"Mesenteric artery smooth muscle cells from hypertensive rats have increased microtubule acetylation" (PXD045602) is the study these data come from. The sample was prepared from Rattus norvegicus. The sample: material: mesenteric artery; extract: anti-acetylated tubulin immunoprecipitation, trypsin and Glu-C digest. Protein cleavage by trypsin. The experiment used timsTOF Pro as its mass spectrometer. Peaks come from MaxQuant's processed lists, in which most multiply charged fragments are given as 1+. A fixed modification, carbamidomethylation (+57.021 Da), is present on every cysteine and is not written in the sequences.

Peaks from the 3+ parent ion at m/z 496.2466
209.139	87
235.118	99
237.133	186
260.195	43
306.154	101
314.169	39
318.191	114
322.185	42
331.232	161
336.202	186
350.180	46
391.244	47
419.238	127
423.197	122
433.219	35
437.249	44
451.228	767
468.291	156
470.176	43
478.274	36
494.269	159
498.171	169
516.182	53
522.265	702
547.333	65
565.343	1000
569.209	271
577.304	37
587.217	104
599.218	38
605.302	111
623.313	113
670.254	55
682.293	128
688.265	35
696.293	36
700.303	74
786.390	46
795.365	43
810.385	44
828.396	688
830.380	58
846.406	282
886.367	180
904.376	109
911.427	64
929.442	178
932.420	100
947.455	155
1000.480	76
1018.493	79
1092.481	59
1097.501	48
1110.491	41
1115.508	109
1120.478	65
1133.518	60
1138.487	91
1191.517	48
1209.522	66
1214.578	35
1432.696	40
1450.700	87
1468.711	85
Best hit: HVVDATHGDSHALK (prob. 75%)
Observed mass: 1485.718 Da
Fragment ions: 260.195 (y2) | 331.232 (y3) | 468.291 (y4) | 237.133 (b2) | 336.202 (b3) | 451.228 (b4) | 522.265 (b5) | 623.313 (b6) | 932.420 (b9) | 1018.493 (y10-H2O) | 1133.518 (y11-H2O) | 318.191 (b3-H2O) | 433.219 (b4-H2O) | 605.302 (b6-H2O) | 1138.487 (b11-H2O) | 209.139 (a2) | 494.269 (a5) | 314.169 (VVD internal) | 322.185 (HAL internal)